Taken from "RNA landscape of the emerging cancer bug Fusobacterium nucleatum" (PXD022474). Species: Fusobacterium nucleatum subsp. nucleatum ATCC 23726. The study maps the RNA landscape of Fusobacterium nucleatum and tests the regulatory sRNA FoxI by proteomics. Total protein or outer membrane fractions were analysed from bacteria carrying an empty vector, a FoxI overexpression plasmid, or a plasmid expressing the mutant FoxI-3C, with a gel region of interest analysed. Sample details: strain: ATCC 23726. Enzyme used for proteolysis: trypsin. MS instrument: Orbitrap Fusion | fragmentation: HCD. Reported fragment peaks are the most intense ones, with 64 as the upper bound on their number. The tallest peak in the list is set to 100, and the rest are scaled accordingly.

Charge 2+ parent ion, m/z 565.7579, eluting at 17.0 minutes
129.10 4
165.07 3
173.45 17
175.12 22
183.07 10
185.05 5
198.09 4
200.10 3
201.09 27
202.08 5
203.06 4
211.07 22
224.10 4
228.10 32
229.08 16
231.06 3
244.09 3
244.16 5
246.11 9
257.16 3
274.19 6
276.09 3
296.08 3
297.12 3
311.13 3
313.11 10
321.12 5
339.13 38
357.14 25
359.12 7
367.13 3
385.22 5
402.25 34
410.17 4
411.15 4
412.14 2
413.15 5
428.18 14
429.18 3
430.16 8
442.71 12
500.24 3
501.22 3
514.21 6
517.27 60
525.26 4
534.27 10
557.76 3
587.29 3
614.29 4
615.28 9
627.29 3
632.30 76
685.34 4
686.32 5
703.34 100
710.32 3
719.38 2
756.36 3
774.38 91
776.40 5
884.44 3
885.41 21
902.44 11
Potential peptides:
* (+26)-DSQAADDQVR - good, 85%
Modified residues: an acetaldehyde adduct on the N-terminus | Intensity explained: 76% | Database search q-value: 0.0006 | Protein: Major outer membrane protein (HMPREF0397_1003, D5RCR8) | Taxon: Fusobacterium nucleatum | Neutral mass: 1129.501 Da
Fragment matches:
y1 175.12
int. QA 200.10
a2 201.09
int. DD-CO 203.06
b2-H2O 211.07
b2 229.08
int. DD 231.06
y2-NH3 257.16
y2 274.19
b3-H2O 339.13
b3 357.14
int. DDQ 359.12
y3-NH3 385.22
y3 402.25
b4-H2O 410.17
b4-NH3 411.15
b4 428.18
y8-H2O^2+ 442.71
y4-NH3 500.24
y4 517.27
y5-H2O 614.29
y5-NH3 615.28
y5 632.30
y6-NH3 686.32
y6 703.34
y7-H2O 756.36
y7 774.38
y8-NH3 885.41
y8 902.44